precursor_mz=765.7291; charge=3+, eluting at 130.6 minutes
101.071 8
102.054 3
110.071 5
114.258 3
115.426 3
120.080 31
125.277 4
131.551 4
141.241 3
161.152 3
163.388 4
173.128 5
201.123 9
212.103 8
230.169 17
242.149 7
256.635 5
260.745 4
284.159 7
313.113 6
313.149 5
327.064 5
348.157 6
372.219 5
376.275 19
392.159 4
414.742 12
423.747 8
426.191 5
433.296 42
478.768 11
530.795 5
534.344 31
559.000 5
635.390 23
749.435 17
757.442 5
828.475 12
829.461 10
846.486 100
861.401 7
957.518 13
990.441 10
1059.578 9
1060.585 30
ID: VTTMDAELEFAIQPNTTGK(tmt)
How sure: almost certain, 99%
Modified residues: a TMT 6/10/11-plex tag on K19 | Chemical formula: C97[13C]4H164N23[15N]O34S | Error: -0.5 ppm | Intensity explained: 78% | Backbone bonds with an ion: 9 of 18 | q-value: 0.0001 | Measured neutral mass: 2294.165 Da | Stretches of unproven order: V1-T2, T3-L8, F10-Q13
Labelled peaks: [(846.486, "y(6)"), (433.296, "y(2)"), (534.344, "y(3)"), (120.080, "F immonium"), (635.390, "y(4)"), (376.275, "y(1)"), (230.169, "cleaved tag"), (749.435, "y(5)"), (957.518, "y(7)-17"), (414.742, "y(6)-18^2+"), (828.475, "y(6)-18"), (478.768, "y(7)-18^2+"), (829.461, "y(6)-17"), (990.441, "b(9)"), (201.123, "b(2)"), (212.103, "internal PN"), (101.071, "Q immonium"), (423.747, "y(6)^2+"), (284.159, "b(3)-18"), (242.149, "internal IQ"), (861.401, "b(8)"), (348.157, "internal EFA"), (173.128, "a(2)"), (313.149, "internal PNT"), (102.054, "E immonium")]

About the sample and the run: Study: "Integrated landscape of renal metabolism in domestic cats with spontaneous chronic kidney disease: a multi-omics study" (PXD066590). The sample originates from Felis catus. Sample conditions: material: kidney cortex. Proteolytic enzyme: trypsin. Instrument used: Orbitrap Fusion Lumos.